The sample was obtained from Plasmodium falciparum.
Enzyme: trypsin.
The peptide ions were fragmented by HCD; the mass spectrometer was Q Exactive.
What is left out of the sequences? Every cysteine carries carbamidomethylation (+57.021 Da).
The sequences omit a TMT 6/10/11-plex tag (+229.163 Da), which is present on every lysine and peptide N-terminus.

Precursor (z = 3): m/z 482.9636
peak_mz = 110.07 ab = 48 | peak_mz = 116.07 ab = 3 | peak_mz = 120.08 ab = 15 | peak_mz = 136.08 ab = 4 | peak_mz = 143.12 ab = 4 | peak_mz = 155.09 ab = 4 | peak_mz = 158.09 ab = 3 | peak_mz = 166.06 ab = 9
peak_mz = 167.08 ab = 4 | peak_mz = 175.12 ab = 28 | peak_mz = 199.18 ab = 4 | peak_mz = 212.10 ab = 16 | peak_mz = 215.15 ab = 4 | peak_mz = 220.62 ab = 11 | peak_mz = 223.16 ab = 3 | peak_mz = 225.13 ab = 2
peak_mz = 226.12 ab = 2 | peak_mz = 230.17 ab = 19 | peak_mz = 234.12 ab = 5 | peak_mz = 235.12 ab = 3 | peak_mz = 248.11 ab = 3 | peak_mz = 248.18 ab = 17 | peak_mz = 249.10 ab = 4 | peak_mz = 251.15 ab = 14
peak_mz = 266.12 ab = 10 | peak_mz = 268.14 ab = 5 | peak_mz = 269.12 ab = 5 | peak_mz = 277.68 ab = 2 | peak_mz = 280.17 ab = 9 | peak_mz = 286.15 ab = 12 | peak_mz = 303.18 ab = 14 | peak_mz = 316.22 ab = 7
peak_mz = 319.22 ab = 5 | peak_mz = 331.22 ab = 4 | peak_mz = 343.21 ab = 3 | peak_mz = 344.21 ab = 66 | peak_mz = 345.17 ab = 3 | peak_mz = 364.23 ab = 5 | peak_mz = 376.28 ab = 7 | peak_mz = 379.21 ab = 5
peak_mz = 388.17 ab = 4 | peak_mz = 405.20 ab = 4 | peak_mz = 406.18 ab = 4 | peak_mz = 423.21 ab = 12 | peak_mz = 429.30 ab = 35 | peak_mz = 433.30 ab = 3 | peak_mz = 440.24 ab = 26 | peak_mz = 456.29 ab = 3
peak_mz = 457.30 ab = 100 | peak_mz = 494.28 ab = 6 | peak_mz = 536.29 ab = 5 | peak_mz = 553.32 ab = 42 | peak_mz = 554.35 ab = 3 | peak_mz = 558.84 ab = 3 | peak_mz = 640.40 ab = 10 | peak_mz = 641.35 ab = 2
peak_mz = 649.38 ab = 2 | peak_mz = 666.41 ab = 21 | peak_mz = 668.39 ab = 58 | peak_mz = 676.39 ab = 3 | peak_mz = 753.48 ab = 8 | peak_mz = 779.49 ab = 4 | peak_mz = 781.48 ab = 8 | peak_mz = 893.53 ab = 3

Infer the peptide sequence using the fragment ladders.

Converting the precursor at m/z 482.9636 (3+) to neutral mass gives 1445.869 Da.

In the y series, reading runs from the C-terminus and begins at water plus a proton (19.018):
y1 175.12: +156.10 = R
y2 303.18: +128.06 = Q
y3 440.24: +137.06 = H
y4 553.32: +113.08 = L/I
y5 666.41: +113.09 = L/I
y6 779.49: +113.08 = L/I
y7 893.53: +114.04 = N
How far from the last y ion to MH+? 553.35 = a stretch that the mass alone does not identify

b series, read from the N-terminus, beginning at a proton (1.007):
b1 344.21: +343.20 = N with the terminal +229.16
b2 457.30: +113.09 = L/I
b3 554.35: +97.05 = P
b4 668.39: +114.04 = N
b5 781.48: +113.09 = L/I

Peptide matched to the spectrum: NIPNIIIHQR, computed mass 1445.867 Da. The masses do not tell L from I, so that choice is not read from the ladders.

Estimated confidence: high
What each peak is:
* 110.07 = imm(H)
* 158.09 = y1-NH3
* 175.12 = y1
* 212.10 = internal-PN
* 220.62 = y3++
* 223.16 = internal-IH-CO
* 230.17 = intact tag
* 251.15 = internal-IH
* 266.12 = internal-HQ
* 286.15 = y2-NH3
* 303.18 = y2
* 316.22 = a1
* 344.21 = b1
* 364.23 = internal-IIH
* 379.21 = internal-IHQ
* 423.21 = y3-NH3
* 429.30 = a2
* 440.24 = y3
* 457.30 = b2
* 536.29 = y4-NH3
* 553.32 = y4
* 554.35 = b3
* 640.40 = a4
* 649.38 = y5-NH3
* 666.41 = y5
* 668.39 = b4
* 753.48 = a5
* 779.49 = y6
* 781.48 = b5
* 893.53 = y7